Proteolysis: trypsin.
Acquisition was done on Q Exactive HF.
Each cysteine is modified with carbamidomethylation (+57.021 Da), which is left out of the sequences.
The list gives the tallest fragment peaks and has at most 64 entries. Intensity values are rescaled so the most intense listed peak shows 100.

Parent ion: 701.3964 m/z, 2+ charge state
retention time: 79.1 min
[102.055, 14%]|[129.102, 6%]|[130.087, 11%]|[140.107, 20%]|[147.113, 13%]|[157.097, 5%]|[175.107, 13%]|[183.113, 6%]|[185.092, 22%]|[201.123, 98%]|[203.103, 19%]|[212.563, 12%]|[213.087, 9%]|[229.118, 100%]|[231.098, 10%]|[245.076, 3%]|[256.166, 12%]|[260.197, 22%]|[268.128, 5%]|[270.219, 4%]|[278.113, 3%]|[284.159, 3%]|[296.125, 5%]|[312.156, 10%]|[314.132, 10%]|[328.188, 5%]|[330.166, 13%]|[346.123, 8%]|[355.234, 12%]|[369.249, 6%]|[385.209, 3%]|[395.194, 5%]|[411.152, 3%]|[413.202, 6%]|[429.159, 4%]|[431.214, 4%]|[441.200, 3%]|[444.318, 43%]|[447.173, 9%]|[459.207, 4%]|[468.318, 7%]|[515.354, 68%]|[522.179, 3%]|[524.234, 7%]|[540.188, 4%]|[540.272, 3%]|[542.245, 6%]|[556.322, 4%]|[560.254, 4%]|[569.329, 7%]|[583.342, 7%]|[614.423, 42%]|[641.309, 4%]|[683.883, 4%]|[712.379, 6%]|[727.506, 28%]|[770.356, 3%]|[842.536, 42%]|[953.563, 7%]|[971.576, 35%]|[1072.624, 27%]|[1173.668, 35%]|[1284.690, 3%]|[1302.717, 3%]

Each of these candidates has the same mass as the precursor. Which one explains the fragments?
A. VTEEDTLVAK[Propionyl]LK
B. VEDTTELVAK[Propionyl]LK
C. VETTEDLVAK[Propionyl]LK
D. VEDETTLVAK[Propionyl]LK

C

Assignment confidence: probable, 90%
What each peak is: 102.055 = imm E, 129.102 = y1-H2O, 130.087 = y1-NH3, 147.113 = y1, 175.107 = internal-TT-CO, 185.092 = internal-TT-H2O, 201.123 = a2, 203.103 = internal-TT, 213.087 = internal-ET-H2O, 229.118 = b2, 231.098 = internal-ET, 245.076 = internal-ED, 256.166 = internal-AK[Propionyl], 260.197 = y2, 312.156 = b3-H2O, 328.188 = internal-DLV, 330.166 = b3, 346.123 = internal-TED, 355.234 = internal-VAK[Propionyl], 369.249 = internal-AK[Propionyl]L, 413.202 = b4-H2O, 431.214 = b4, 444.318 = y3, 447.173 = internal-TTED, 459.207 = internal-TEDL, 468.318 = internal-LVAK[Propionyl], 515.354 = y4, 542.245 = b5-H2O, 560.254 = b5, 614.423 = y5, 727.506 = y6, 770.356 = b7-H2O, 842.536 = y7, 953.563 = y8-H2O, 971.576 = y8, 1072.624 = y9, 1173.668 = y10, 1302.717 = y11